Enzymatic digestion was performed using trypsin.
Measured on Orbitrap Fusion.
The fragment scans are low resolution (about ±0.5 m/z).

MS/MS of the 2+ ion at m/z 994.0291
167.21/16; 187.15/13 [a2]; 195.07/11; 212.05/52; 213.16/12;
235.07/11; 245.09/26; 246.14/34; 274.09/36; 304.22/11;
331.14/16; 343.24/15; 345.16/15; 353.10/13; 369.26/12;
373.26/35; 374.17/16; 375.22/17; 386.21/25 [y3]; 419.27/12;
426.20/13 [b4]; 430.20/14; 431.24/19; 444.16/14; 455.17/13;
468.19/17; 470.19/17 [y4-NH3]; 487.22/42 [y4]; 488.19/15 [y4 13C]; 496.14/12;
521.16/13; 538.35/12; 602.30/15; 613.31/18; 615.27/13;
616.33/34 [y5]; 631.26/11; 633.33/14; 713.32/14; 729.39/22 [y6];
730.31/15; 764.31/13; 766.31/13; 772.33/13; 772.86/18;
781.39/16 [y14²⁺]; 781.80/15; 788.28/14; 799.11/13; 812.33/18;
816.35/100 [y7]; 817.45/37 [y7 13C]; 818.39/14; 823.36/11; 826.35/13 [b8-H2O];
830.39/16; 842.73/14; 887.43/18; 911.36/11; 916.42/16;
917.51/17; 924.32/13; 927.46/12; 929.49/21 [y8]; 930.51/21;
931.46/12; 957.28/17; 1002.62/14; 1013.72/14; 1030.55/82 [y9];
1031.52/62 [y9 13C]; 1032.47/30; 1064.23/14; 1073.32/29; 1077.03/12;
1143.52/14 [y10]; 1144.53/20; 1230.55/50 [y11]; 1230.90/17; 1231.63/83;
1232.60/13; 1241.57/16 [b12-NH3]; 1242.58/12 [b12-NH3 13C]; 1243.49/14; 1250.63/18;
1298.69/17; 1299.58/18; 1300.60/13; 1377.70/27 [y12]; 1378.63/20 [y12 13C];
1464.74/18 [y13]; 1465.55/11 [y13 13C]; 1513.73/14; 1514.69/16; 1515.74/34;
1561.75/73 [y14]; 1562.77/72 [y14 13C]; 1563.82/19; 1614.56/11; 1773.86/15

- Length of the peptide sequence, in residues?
  Residues: 18.

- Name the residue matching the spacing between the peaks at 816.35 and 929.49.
  Gap 113.14: leucine or isoleucine (L/I), residue mass 113.08.

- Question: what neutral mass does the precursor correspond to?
  The m/z less the proton mass (1.00728), all multiplied by 2, is 1986.044 Da.

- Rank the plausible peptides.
  LTPNPSFSLTISLETPNR
P(correct): 0.99

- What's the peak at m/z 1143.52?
  The peak at m/z 1143.52 comes from y10, that is, the last 10 residues (LTISLETPNR), charge 1+.

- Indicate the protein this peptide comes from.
  Malate dehydrogenase (Oxaloacetate decarboxylating) (Tery_3983, Q10XL6), residues 4 to 21.

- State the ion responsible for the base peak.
  The peak at m/z 816.35 is assigned to y7, which represents the last 7 residues (SLETPNR), charge 1+.